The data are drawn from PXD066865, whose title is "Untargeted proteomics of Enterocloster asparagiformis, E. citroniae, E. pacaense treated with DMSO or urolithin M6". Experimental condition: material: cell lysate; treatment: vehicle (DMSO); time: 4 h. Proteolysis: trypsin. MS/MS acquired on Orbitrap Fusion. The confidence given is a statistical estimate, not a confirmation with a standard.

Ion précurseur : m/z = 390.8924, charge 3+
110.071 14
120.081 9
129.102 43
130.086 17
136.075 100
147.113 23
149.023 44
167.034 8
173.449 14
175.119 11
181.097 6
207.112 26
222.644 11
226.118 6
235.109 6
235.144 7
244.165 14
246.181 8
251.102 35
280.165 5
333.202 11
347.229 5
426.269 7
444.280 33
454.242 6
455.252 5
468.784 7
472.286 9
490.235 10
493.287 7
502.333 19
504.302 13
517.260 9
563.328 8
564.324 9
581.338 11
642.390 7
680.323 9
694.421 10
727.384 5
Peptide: YANKIHPTVK
Certainty: 99%
Calculated mass: 1169.6557 Da
Error: -0.3 ppm
Bonds covered: 8 of 9
Source protein: ABC transporter substrate-binding protein (ABID13_004169, A0A3E2VQC3)
Neutral mass: 1169.655 Da
Fragment ions:
  147.113 y1 +K
  246.181 y2 +V
  347.229 y3 +T
  444.280 y4 +P
  222.644 y4^2+
  581.338 y5 +H
  694.421 y6 +I
  468.784 y8^2+ +NK
  504.302 y9^2+ +A
  235.109 b2 +YA
  727.384 b6
  129.102 y1-18
  130.086 y1-17
  426.269 y4-18
  563.328 y5-18
  454.242 b8-18^2+
  207.112 a2
  493.287 int NKIH
  110.071 H immonium
  136.075 Y immonium